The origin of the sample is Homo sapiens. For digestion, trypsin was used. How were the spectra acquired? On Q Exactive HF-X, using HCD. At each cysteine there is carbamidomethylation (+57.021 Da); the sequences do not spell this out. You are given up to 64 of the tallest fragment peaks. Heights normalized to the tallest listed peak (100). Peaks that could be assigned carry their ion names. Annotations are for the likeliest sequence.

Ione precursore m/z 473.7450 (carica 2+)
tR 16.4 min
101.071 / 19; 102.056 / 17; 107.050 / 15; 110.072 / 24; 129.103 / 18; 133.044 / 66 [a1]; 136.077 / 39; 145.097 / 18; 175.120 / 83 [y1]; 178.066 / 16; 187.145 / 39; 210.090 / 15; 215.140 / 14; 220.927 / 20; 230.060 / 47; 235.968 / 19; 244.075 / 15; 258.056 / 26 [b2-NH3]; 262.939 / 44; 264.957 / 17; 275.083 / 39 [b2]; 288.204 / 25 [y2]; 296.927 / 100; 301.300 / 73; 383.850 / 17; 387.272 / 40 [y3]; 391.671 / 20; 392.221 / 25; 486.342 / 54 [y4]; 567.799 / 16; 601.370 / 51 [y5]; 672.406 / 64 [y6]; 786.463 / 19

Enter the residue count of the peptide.
A total of 8 residues.

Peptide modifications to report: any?
Modifications to report: none.

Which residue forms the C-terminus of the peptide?
R = arginine.

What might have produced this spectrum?
CNADVVIR (prob. 99%)

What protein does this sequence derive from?
Metalloproteinase inhibitor 2 (TIMP2, P16035), residues 39 to 46.

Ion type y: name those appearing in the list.
y1, y2, y3, y4, y5 and y6.

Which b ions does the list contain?
b2.